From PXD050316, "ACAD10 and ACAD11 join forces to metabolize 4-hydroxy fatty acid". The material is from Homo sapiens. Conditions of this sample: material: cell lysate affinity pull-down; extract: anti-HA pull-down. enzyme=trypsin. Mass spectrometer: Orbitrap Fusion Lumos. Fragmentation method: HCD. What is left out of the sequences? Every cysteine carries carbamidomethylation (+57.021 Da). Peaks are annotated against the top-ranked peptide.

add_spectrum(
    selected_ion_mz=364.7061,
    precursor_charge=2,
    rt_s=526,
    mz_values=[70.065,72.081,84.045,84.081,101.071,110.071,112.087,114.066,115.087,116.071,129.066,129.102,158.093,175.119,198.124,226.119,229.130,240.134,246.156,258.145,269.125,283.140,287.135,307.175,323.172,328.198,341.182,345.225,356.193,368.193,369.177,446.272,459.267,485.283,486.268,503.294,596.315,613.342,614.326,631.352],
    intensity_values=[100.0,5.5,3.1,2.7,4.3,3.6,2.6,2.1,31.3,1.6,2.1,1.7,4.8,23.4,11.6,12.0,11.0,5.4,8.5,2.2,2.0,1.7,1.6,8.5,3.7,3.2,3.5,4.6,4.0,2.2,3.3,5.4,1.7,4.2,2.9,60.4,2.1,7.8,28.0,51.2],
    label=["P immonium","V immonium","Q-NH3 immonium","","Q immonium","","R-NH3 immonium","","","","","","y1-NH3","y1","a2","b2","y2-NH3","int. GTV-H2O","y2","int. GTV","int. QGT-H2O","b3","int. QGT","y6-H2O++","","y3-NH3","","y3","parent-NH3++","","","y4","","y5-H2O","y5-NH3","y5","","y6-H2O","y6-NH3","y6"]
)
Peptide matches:
1) PQGTVAR	very strong
Modifications: none; Matched intensity: 86%; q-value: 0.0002; Residues whose order the peaks leave open: none